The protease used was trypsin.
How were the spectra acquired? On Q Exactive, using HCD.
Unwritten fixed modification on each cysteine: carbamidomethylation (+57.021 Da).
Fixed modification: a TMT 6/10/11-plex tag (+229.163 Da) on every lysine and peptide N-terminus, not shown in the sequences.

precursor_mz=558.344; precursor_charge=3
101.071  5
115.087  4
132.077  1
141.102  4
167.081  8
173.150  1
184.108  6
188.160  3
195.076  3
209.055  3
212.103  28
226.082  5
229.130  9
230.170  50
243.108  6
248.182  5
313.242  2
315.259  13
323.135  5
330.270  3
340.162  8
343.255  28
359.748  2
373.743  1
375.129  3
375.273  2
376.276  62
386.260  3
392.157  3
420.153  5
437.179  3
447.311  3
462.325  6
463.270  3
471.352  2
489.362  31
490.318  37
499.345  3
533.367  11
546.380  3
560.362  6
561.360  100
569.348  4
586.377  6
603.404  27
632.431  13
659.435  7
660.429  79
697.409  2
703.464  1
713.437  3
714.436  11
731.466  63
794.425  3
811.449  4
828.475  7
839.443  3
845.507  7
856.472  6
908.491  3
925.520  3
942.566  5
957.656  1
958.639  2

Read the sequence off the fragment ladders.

Neutral mass 1672.010 Da (precursor m/z 558.344, 3+).

y series from the C-terminal end, starting value H2O + H+ (19.018):
y1 376.276: +357.258 = K(+229.16)
y2 489.362: +113.086 = L/I
y3 603.404: +114.042 = N
y5 845.507: +242.103 = possibly N + Q
Last y -> MH+ (whole peptide): 827.51 = residues left unassigned

b fragments, read from the N-terminus, starting with one proton (1.007):
b1 343.255: +342.248 = L/I with the terminal +229.16
b2 490.318: +147.063 = F
b3 561.360: +71.042 = A
b4 660.429: +99.069 = V
b5 731.466: +71.037 = A
b7 942.566: +211.100 = possibly N + P

From b 731.466, y 845.507 and the neutral mass: 97.05 = P
From b 942.566, y 845.507 and the neutral mass: 114.05 = N
From b 942.566, y 603.404 and the neutral mass: 128.05 = Q

Sequence matched: LFAVAPNQNLK (theoretical mass 1672.008 Da). The ladders do not distinguish L from I.

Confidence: 99%
Fragment matches:
* 101.071 = immonium Q
* 184.108 = internal-PN-CO
* 212.103 = internal-PN
* 230.170 = whole tag
* 243.108 = internal-NQ
* 315.259 = a1
* 340.162 = internal-PNQ
* 343.255 = b1
* 376.276 = y1
* 462.325 = a2
* 463.270 = y6-NH3++
* 471.352 = y2-H2O
* 489.362 = y2
* 490.318 = b2
* 533.367 = a3
* 561.360 = b3
* 586.377 = y3-NH3
* 603.404 = y3
* 632.431 = a4
* 660.429 = b4
* 714.436 = y4-NH3
* 731.466 = b5
* 828.475 = y5-NH3
* 845.507 = y5
* 942.566 = b7